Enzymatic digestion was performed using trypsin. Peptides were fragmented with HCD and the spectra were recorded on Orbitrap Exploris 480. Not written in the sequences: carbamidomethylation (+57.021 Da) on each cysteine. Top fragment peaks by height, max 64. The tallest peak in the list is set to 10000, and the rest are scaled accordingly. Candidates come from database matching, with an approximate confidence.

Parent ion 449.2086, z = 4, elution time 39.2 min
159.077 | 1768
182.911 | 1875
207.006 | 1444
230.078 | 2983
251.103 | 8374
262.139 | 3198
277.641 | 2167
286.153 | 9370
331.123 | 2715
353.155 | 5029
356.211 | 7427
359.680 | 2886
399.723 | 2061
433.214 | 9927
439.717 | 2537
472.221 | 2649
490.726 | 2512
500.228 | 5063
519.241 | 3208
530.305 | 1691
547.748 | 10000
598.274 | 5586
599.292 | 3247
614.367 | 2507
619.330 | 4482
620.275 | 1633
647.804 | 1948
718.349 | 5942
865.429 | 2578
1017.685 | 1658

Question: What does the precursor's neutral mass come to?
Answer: Subtract 1.00728 from the m/z and multiply the result by 4: 1792.805 Da.

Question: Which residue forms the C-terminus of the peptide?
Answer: It is lysine (K).

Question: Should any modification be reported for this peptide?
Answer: No, none to report.

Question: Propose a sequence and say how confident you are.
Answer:
  TNHFVTGGDFGNREDK (highly likely, 90%)

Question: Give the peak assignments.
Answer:
y2: 262.14
y6: 718.35
y6^2+: 359.68
y7: 865.43
y7^2+: 433.21
y8^2+: 490.73
y9^2+: 519.24
y10^2+: 547.75
y11^2+: 598.27
y12^2+: 647.80
b3: 353.16
b4: 500.23
b5: 599.29
internal TG: 159.08
internal GGD: 230.08
internal RE: 286.15
internal TGGD: 331.12